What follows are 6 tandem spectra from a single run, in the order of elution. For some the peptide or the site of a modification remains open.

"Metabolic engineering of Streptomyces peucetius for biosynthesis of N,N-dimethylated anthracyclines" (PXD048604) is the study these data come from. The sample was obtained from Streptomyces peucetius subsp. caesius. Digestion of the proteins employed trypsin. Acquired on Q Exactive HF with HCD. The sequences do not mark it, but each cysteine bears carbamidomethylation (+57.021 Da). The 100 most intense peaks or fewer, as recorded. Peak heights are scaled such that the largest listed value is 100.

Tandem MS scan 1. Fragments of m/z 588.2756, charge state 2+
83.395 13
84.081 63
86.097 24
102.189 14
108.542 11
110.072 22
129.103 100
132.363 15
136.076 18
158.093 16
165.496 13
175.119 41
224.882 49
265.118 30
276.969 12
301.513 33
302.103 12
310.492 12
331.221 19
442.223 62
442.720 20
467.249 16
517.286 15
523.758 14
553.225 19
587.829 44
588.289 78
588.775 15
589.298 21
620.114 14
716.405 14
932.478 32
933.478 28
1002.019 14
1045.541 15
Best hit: none found

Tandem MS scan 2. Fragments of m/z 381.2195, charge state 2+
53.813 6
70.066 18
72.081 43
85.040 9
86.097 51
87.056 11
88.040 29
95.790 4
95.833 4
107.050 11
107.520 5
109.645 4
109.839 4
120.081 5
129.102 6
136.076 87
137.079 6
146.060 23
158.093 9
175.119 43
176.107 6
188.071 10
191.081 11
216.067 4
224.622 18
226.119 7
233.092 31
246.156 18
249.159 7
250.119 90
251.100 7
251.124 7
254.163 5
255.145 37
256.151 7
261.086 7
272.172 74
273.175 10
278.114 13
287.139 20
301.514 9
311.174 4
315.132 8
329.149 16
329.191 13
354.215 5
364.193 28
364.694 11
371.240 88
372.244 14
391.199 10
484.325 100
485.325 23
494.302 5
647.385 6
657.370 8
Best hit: not identified

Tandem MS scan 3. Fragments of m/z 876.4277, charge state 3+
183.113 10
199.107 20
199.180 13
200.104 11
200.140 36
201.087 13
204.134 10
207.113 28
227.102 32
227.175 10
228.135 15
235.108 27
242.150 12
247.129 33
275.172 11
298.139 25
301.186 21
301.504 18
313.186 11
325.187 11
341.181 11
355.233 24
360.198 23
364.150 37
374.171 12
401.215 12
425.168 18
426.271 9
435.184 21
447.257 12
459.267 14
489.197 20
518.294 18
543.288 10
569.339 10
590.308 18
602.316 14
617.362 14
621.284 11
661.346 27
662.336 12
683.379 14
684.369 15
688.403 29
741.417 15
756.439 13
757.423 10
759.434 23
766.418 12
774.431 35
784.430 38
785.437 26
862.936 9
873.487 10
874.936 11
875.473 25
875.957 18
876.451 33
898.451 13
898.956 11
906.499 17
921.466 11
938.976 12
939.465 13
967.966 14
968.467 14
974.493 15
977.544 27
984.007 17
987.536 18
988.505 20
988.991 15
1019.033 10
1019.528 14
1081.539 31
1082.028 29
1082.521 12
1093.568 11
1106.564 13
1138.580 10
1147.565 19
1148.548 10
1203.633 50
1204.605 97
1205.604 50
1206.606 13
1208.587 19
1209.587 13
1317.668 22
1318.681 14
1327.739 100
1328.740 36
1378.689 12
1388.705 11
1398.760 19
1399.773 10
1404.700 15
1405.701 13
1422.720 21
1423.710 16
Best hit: not identified
Some peaks fit a peptide that may have been co-isolated: ARDLINTPPNDLTPEAFAAVATAAGK/3 at m/z 875.46, with y2 204.134, y3 275.172, y5 447.257, y6 518.294, b5 569.339, y7 617.362, b6 683.379, y8 688.403, y9 759.434, b7 784.430, y10 906.499, y11 977.544, y13 1203.633

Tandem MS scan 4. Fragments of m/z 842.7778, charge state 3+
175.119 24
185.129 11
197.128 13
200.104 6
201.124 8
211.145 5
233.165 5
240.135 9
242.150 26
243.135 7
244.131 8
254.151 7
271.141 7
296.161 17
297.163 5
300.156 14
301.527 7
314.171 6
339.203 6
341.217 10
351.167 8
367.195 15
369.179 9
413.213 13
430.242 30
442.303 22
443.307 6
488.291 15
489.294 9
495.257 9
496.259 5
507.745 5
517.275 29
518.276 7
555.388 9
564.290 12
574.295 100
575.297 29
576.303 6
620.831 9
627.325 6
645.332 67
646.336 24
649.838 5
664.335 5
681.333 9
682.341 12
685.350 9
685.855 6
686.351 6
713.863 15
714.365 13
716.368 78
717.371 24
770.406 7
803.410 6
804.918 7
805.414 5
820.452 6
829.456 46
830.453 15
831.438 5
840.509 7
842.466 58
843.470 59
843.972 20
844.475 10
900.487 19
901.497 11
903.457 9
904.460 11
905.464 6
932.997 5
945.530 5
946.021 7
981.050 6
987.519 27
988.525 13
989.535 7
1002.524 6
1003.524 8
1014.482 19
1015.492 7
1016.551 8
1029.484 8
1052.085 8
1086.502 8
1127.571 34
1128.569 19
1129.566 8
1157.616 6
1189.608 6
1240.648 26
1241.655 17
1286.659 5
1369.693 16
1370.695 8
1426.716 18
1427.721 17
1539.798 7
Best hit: none found

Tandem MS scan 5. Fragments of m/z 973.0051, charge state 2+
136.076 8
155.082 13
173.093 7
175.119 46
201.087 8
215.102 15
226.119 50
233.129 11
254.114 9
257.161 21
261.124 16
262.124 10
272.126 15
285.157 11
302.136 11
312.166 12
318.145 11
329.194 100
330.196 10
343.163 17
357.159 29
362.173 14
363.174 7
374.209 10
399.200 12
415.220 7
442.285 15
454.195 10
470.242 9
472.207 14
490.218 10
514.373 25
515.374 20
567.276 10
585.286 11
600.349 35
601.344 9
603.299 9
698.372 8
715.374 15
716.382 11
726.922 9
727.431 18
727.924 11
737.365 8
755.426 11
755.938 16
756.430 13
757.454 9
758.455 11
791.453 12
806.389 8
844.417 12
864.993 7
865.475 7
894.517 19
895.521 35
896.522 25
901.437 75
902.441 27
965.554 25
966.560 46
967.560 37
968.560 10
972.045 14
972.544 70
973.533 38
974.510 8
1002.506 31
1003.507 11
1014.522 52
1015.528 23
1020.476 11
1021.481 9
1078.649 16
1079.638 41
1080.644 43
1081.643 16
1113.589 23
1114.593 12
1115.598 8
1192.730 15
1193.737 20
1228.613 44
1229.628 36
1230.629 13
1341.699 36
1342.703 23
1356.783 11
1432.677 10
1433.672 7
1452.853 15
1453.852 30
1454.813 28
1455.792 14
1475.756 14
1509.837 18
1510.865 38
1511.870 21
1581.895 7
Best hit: STTAELLDVLGEDSALPGR isolated at M+1 - good
Calculated monoisotopic mass: 1942.9848 Da; Backbone bonds with an ion: 11 of 18
Annotated peaks:
329.194 y3
901.437 y9
1014.522 y10
175.119 y1
1228.613 y12
1341.699 y13
600.349 y6
902.441 y9+i
1113.589 y11
1015.528 y10+i
1342.703 y13+i
343.163 b4-H2O
272.126 b3-H2O
715.374 y7
472.207 b5-H2O
844.417 y8
1114.593 y11+i
312.166 y3-NH3
585.286 b6-H2O
302.136 int TAE
716.382 y7+i
330.196 y3+i
490.218 b5
603.299 b6
698.372 b7-H2O
1115.598 y11+2i
415.220 int TAEL

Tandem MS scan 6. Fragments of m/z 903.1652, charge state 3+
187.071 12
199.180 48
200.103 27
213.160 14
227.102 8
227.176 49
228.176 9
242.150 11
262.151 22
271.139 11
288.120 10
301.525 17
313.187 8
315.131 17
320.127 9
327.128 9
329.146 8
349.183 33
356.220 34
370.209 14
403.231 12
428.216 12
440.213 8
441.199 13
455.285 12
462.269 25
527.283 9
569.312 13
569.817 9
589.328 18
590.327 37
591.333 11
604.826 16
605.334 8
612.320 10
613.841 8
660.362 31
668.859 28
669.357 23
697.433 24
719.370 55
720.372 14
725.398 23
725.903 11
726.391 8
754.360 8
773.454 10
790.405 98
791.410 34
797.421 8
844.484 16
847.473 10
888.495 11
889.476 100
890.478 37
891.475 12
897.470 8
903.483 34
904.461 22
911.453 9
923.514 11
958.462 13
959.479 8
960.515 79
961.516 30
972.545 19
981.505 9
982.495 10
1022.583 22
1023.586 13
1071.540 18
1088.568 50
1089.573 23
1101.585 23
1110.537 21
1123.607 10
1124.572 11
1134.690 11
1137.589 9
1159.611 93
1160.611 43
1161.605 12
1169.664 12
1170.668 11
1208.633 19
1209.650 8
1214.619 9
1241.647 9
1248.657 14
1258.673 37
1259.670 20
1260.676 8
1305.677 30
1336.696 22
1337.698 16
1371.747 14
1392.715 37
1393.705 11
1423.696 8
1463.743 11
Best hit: not identified